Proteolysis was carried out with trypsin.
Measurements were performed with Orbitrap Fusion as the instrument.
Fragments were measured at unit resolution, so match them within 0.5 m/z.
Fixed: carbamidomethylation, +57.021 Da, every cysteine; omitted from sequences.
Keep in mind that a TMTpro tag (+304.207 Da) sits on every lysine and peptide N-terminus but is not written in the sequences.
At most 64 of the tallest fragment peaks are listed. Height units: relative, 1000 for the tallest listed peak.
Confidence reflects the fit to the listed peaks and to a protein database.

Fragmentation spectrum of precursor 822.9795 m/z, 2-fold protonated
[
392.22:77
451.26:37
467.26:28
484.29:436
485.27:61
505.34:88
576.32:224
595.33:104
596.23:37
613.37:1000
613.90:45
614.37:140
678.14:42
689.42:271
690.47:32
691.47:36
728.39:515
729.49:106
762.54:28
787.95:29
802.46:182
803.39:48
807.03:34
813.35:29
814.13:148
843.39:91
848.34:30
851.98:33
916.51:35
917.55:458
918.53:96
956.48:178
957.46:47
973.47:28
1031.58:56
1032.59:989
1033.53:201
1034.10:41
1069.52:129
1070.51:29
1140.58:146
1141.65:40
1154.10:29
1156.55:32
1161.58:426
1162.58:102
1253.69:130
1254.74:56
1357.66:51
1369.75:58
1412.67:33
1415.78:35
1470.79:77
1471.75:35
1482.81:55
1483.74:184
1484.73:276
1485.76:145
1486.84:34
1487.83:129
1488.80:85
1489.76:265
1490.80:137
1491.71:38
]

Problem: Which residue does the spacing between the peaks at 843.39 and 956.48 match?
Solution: Gap 113.09: leucine or isoleucine (L/I), residue mass 113.08.

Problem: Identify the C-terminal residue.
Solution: That is arginine (R).

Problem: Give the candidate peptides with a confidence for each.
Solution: SLAILDDEPVIR
Estimated confidence: 99%

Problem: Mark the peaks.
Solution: 392.22 (b1), 467.26 (y4-NH3), 484.29 (y4), 485.27 (y4 M+1), 505.34 (b2), 576.32 (b3), 595.33 (y5-H2O), 613.37 (y5), 689.42 (b4), 690.47 (b4 M+1), 728.39 (y6), 729.49 (y6 M+1), 802.46 (b5), 803.39 (b5 M+1), 814.13 (precursor-H2O^2), 843.39 (y7), 917.55 (b6), 918.53 (b6 M+1), 956.48 (y8), 957.46 (y8 M+1), 1032.59 (b7), 1033.53 (b7 M+1), 1069.52 (y9), 1070.51 (y9 M+1), 1140.58 (y10), 1141.65 (y10 M+1), 1161.58 (b8), 1162.58 (b8 M+1), 1253.69 (y11), 1254.74 (y11 M+1), 1357.66 (b10), 1470.79 (b11), 1471.75 (b11 M+1)

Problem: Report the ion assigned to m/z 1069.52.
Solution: That's y9 at m/z 1069.52, in other words the last 9 residues (ILDDEPVIR), charge 1+.

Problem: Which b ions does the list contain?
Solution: b1, b2, b3, b4, b5, b6, b7, b8, b10 and b11.

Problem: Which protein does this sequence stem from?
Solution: Protein-glutamine gamma-glutamyltransferase 4 (TGM4, A0A5F8AHV0), residues 551 to 562; number of other genes with the same peptide: 1.